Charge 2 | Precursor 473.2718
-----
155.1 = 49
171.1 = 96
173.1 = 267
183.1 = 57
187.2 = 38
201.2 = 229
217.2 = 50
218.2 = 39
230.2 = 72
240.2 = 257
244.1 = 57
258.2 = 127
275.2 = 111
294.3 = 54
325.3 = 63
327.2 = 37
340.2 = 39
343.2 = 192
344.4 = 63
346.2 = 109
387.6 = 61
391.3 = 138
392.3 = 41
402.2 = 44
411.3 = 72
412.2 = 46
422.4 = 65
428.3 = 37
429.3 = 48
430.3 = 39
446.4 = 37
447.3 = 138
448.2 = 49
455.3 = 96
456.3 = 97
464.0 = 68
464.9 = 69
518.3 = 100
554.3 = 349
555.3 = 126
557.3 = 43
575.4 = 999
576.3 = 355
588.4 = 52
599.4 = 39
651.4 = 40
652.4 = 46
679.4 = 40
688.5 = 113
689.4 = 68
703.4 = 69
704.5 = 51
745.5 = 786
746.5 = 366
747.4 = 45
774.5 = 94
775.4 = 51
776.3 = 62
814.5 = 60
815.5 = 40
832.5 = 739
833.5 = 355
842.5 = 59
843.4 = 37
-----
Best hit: LSGIGATAGAK, confident, 99%
PTMs: none
Calculated mass: 944.5291 Da
Share of listed intensity explained: 68%
Cleavages seen: 9 of 10
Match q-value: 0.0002
Neutral mass: 944.529 Da
Stretches of unproven order: A10-K11
Assignments:
| m/z | ion |
|---|---|
| 218.2 | y2 |
| 275.2 | y3 |
| 346.2 | y4 |
| 447.3 | y5 |
| 518.3 | y6 |
| 575.4 | y7 |
| 688.5 | y8 |
| 745.5 | y9 |
| 832.5 | y10 |
| 201.2 | b2 |
| 258.2 | b3 |
| 428.3 | b5 |
| 429.3 | y5-H2O |
| 557.3 | y7-H2O |
| 814.5 | y10-H2O |
| 183.1 | b2-H2O |
| 240.2 | b3-H2O |
| 173.1 | a2 |
| 230.2 | a3 |
| 343.2 | a4 |
| 448.2 | y5 isotope |
| 576.3 | y7 isotope |
| 746.5 | y9 isotope |
| 833.5 | y10 isotope |

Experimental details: Sample conditions: organism: enrichment culture (Acetobacterium wieringae and Comamonas sp.); material: cells; medium: H2/bicarbonate minimal medium; treatment: no isoprene; time: 10 days. Digestion: trypsin. Spectra from Orbitrap Fusion Lumos, fragmentation method HCD. Fragment masses are of low resolution, good to about 0.5 m/z.